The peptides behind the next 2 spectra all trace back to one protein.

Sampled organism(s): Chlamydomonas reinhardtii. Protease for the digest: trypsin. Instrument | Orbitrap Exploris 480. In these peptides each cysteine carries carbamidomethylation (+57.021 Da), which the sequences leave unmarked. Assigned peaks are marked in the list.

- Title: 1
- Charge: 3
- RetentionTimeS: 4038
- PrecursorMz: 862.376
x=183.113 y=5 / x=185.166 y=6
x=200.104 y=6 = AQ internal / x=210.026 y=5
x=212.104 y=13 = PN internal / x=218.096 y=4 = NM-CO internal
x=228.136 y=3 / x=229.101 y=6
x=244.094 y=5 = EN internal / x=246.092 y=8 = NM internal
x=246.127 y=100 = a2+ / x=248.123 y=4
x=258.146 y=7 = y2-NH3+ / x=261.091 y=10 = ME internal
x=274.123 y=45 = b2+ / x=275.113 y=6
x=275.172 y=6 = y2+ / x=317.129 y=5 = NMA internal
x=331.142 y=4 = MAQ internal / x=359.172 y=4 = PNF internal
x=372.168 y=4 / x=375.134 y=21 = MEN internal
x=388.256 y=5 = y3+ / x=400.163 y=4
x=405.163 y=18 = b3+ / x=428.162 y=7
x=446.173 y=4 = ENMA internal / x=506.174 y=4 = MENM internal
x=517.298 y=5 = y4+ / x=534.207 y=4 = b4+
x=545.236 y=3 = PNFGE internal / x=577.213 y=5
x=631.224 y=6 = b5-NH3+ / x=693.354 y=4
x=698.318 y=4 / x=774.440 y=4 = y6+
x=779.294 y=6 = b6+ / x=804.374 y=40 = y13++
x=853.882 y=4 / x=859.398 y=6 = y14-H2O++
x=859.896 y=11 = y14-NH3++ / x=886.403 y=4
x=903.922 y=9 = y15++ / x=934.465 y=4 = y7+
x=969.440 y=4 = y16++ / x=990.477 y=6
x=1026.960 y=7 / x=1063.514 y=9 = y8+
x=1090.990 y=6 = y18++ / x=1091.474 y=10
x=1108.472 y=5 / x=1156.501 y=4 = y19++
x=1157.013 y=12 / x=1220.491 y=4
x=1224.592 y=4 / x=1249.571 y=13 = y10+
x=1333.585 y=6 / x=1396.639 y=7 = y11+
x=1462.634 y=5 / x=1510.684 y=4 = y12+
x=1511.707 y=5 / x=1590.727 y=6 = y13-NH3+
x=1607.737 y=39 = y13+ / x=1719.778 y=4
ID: CLMENMAQPNFGEECKEELQK
Confidence in the match: 99%
Next best: none

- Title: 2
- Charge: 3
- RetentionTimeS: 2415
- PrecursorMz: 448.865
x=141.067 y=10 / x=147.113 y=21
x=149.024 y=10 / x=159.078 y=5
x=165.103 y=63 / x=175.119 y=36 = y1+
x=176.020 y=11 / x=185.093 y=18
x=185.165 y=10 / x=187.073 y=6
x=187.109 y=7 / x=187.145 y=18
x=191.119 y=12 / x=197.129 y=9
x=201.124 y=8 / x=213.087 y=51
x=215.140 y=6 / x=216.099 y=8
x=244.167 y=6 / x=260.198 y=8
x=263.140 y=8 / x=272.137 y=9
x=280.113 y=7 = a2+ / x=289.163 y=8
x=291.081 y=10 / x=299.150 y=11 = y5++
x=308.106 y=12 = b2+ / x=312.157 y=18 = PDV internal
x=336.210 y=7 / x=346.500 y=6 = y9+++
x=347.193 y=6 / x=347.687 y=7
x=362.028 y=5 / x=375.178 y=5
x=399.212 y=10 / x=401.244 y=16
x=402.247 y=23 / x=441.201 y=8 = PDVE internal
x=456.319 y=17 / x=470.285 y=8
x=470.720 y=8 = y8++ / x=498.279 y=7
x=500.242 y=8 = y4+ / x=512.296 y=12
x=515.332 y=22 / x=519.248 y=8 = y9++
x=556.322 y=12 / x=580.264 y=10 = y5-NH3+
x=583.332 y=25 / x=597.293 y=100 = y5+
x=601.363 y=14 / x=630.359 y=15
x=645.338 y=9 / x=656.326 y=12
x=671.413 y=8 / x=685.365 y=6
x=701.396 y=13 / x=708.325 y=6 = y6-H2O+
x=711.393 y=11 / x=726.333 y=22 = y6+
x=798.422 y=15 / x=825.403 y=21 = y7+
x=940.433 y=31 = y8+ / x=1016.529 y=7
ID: FCPDVEPGHMR
Confidence in the match: 99%
Next best: none

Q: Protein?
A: Golgi apparatus protein 1 (CHLRE_01g005050v5, A8JFZ2).

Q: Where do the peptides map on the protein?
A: FCPDVEPGHMR (251-261), CLMENMAQPNFGEECKEELQK (632-652).

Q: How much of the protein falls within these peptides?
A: 32 of the 870 residues, or 4%.